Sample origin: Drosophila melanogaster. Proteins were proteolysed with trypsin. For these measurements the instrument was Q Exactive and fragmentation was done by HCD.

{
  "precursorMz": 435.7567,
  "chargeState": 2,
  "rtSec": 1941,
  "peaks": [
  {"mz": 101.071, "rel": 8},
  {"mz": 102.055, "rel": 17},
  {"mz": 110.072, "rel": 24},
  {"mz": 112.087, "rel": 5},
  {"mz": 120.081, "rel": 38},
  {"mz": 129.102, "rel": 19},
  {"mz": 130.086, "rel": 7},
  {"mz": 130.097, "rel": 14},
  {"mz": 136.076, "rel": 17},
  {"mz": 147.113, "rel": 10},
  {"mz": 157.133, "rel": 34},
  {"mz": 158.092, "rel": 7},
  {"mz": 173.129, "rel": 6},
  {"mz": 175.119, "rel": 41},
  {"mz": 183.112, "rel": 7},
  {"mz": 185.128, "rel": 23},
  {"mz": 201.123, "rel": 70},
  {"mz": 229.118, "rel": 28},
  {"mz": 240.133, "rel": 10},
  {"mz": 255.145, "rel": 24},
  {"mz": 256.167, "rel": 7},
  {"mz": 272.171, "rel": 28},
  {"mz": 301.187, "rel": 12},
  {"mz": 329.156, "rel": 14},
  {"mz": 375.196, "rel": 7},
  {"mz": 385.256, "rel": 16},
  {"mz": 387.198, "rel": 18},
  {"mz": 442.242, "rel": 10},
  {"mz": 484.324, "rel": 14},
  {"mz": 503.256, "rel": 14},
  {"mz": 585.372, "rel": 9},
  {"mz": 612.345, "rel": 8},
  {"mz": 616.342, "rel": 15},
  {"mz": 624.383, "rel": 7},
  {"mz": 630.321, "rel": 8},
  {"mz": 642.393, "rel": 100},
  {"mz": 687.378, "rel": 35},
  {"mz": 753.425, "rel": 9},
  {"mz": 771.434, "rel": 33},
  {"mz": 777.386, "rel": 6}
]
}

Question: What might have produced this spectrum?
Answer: VEGTVIPR
Certainty: 0.99

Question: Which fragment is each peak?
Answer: 175.12: y1, 272.17: y2, 385.26: y3, 484.32: y4, 585.37: y5, 642.39: y6, 771.43: y7, 229.12: b2, 158.09: y1-NH3, 255.15: y2-NH3, 624.38: y6-H2O, 753.43: y7-H2O, 201.12: a2, 102.06: imm. E, 112.09: imm. R-NH3

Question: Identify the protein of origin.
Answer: Aspartyl-tRNA synthetase, mitochondrial, isoform D (AspRS-m, M9PDL2), residues 529 to 536.